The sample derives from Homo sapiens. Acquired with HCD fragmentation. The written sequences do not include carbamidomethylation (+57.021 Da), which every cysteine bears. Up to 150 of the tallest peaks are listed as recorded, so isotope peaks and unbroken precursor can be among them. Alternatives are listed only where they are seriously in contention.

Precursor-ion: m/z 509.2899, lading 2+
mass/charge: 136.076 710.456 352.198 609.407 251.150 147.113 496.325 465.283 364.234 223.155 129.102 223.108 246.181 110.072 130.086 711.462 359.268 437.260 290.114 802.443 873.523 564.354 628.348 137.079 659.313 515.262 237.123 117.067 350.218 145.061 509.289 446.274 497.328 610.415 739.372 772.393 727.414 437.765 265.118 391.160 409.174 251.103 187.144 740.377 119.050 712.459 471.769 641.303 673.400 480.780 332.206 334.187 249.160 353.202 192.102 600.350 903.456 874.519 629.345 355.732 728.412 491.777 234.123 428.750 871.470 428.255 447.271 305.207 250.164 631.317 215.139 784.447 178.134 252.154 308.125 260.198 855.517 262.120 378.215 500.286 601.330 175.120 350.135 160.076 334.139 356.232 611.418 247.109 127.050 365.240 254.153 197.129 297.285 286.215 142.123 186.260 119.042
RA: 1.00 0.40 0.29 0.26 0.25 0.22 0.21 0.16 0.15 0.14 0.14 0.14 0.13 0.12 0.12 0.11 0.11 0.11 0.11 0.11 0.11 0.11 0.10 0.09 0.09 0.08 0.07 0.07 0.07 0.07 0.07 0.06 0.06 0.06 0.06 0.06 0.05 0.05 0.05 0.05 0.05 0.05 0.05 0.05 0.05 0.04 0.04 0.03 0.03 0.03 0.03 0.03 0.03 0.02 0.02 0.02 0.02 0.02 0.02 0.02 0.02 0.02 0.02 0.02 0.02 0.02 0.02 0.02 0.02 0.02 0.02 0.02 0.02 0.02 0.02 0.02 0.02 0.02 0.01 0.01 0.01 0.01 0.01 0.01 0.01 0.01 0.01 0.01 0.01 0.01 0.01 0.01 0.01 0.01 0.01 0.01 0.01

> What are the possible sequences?
GSYTLHIVK - 99%

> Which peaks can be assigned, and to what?
110.072 is immonium H, 117.067 is a2, 127.050 is b2-H2O, 129.102 is y1-H2O, 130.086 is y1-NH3, 136.076 is immonium Y, 137.079 is immonium Y iso1, 145.061 is b2, 147.113 is y1, 187.144 is internal TL-CO, 197.129 is internal TL-H2O, 215.139 is internal TL, 223.108 is internal SY-CO, 223.155 is internal LH-CO, 237.123 is internal YT-CO, 246.181 is y2, 247.109 is internal YT-H2O, 251.103 is internal SY, 251.150 is internal LH, 252.154 is internal LH iso1, 265.118 is internal YT, 290.114 is b3-H2O, 305.207 is y5^2, 308.125 is b3, 334.187 is internal TLH-H2O, 350.218 is internal HIV, 352.198 is internal TLH, 353.202 is internal TLH iso1, 355.732 is y6^2, 356.232 is y6^2 iso1, 359.268 is y3, 364.234 is internal LHI, 365.240 is internal LHI iso1, 391.160 is b4-H2O, 409.174 is b4, 428.255 is y7-H2O^2, 428.750 is y7-NH3^2, 437.260 is y7^2, 437.765 is y7^2 iso1, 465.283 is internal TLHI, 471.769 is y8-H2O^2, 480.780 is y8^2, 496.325 is y4, 497.328 is y4 iso1, 500.286 is precursor-H2O^2, 509.289 is precursor^2, 515.262 is internal YTLH, 609.407 is y5, 610.415 is y5 iso1, 611.418 is y5 iso2, 631.317 is a6, 641.303 is b6-H2O, 659.313 is b6, 710.456 is y6, 711.462 is y6 iso1, 712.459 is y6 iso2, 772.393 is b7, 855.517 is y7-H2O, 871.470 is b8, 873.523 is y7, 874.519 is y7 iso1

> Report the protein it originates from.
Pregnancy-specific beta-1-glycoprotein 3 (PSG3, Q16557), residues 118 to 126.

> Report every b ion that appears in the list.
b2, b3, b4, b6, b7 and b8.

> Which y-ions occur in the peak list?
y1, y2, y3, y4, y5, y6, y7 and y8.